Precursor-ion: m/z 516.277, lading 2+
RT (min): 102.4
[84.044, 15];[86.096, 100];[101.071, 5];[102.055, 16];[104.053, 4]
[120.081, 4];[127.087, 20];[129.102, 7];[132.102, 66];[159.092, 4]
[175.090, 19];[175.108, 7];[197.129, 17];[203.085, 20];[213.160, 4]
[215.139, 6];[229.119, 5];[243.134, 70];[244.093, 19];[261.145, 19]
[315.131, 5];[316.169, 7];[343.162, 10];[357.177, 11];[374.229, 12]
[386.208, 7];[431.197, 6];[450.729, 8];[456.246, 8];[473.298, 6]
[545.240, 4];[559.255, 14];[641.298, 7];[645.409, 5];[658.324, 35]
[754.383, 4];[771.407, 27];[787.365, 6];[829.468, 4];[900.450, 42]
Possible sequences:
- AMIDQVLEL - very strong, 99%
Modifications: none; Formula: C45H78N10O15S; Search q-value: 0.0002; From protein: Hexosaminidase D (HEXD, Q8WVB3); Position in protein: 128-136; Species: Homo sapiens; Order taken from the database: A1-M2
Fragment matches: 84.044 E-H2O immonium | 86.096 L/I immonium | 101.071 Q immonium | 102.055 E immonium | 104.053 M immonium | 132.102 y1 | 175.090 a2 | 203.085 b2 | 213.160 int. VL | 229.119 int. ID | 243.134 y2-H2O | 244.093 int. DQ | 261.145 y2 | 316.169 b3 | 343.162 int. DQV | 357.177 int. IDQ | 374.229 y3 | 431.197 b4 | 456.246 int. IDQV | 473.298 y4 | 559.255 b5 | 641.298 b6-NH3 | 658.324 b6 | 754.383 b7-NH3 | 771.407 b7 | 829.468 y7 | 900.450 b8

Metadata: Source species: Homo sapiens. The sample: run type: fraction series; strain: SK-N-MC expressing HLA-A*02:01; material: cells; health: Ewing sarcoma; treatment: interferon gamma; dose: 100 IU/mL; time: 24 h; extract: HLA class I peptides (bb7.2 immunoprecipitation); fraction: 3. The peptides under study were measured in the absence of a protease digestion step. Data were collected with HCD fragmentation on Orbitrap Fusion.